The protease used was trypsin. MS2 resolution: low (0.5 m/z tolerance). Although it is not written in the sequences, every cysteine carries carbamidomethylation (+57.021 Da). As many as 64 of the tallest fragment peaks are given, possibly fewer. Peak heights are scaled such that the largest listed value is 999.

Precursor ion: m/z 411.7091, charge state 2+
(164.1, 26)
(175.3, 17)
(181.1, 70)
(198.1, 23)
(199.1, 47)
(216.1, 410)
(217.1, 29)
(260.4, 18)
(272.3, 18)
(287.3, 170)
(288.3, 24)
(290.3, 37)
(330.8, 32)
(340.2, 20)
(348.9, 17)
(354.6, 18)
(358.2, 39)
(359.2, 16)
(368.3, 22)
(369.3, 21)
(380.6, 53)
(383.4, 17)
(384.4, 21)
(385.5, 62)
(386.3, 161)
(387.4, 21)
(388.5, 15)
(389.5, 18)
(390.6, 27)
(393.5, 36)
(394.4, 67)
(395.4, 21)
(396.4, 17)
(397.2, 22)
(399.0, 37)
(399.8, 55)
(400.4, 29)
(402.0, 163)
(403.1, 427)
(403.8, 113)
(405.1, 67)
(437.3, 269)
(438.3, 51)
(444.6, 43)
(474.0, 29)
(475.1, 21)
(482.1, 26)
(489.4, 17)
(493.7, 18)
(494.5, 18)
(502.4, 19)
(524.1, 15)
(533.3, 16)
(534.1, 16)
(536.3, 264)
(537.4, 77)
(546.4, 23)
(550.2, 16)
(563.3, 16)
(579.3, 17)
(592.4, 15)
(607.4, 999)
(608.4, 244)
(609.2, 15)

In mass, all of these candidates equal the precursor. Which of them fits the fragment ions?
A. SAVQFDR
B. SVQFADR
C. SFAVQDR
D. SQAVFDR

Best fit: D
Looking at matched b and y ions, we get 6 for A, 4 for B, 5 for C and 10 for D.

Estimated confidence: very strong
Annotation:
m/z 198.1: b2-18
m/z 199.1: b2-17
m/z 216.1: b2
m/z 287.3: b3
m/z 290.3: y2
m/z 386.3: b4
m/z 387.4: b4 isotope
m/z 403.1: p-18^2+
m/z 437.3: y3
m/z 438.3: y3 isotope
m/z 536.3: y4
m/z 537.4: y4 isotope
m/z 607.4: y5
m/z 608.4: y5 isotope